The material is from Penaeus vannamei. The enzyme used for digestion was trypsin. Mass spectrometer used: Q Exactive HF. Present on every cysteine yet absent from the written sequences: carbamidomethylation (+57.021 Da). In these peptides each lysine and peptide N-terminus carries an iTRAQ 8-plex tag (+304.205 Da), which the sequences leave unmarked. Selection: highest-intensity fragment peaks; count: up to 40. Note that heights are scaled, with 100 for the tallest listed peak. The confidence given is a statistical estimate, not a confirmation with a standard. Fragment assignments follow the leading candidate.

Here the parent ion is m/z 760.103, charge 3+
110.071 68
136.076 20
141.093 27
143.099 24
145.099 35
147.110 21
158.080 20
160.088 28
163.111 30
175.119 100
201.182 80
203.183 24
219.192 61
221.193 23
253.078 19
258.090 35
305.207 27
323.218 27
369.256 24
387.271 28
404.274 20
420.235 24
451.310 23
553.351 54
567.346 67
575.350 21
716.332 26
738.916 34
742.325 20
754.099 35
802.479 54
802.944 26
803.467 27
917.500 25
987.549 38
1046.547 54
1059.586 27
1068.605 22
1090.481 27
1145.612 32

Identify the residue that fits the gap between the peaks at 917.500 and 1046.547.
The distance between the peaks is 129.047, which fits the residue mass of glutamate (E), 129.043.

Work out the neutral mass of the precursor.
The value is 2277.287 Da, the product of (m/z − 1.00728) and 3.

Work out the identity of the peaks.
{"175.119": "y1 +R", "575.350": "y5", "802.479": "y7 +QV", "917.500": "y8 +D", "1046.547": "y9 +E", "1145.612": "y10 +V", "369.256": "b1++ +K", "567.346": "b5++", "738.916": "b8++ +VED", "802.944": "b9++ +Q", "987.549": "b13-NH3++", "754.099": "prec-H2O+++", "110.071": "immonium H"}

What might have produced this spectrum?
KTGTHVEDQVLSSLR
Confidence in the match: 0.99

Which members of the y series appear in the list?
y1, y5, y7, y8, y9 and y10.

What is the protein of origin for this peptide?
Dual oxidase 2 (C7M84_007990, A0A423TAX5), residues 460 to 474.

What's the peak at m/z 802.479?
Ion y7 is the peak at m/z 802.479: the last 7 residues (QVLSSLR), charge 1+.